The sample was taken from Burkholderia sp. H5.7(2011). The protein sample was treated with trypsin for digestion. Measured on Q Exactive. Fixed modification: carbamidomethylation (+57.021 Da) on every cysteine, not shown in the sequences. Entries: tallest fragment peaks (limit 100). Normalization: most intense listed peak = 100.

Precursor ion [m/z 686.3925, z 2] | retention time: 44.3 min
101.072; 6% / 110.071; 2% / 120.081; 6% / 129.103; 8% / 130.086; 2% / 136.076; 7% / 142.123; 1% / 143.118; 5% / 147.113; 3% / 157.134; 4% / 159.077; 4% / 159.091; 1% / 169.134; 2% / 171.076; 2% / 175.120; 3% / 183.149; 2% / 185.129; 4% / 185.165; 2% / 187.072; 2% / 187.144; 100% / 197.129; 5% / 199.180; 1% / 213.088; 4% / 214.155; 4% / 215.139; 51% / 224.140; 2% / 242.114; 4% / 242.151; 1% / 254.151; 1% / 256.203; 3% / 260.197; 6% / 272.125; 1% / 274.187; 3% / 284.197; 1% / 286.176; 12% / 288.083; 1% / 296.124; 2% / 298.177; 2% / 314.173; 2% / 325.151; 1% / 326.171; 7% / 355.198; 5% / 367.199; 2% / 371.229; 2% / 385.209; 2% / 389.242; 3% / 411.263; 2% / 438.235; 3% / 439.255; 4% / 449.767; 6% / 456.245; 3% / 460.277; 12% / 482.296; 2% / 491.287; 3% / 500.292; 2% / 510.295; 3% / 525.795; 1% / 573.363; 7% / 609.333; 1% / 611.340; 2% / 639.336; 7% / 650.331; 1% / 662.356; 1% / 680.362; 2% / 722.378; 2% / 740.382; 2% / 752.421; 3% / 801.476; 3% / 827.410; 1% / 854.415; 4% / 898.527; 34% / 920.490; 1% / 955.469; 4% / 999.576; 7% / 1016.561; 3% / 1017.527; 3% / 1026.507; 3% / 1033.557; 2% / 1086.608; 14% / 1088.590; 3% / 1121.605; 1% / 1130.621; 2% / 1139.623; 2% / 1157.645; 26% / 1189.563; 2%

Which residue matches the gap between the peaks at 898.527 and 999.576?
Observed 101.049, residue mass 101.048, matched to threonine (T).

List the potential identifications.
TLASTPDIIAELK
P(correct): 99%

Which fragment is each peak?
187.144 = a2, 215.139 = b2, 898.527 = y8, 1157.645 = y11, 1086.608 = y10, 460.277 = y4, 286.176 = b3, 129.103 = y1-18, 326.171 = int. PDI, 573.363 = y5, 639.336 = int. PDIIAE, 999.576 = y9, 449.767 = y8(2+), 260.197 = y2, 197.129 = b2-18, 355.198 = b4-18, 159.077 = int. AS, 157.134 = int. LA-28, 185.129 = int. LA, 439.255 = int. PDII, 213.088 = int. PD, 491.287 = y9-18(2+), 147.113 = y1, 510.295 = int. PDIIA, 389.242 = y3, 801.476 = y7, 456.245 = b5-18, 130.086 = y1-17, 371.229 = y3-18, 314.173 = int. IAE, 500.292 = y9(2+)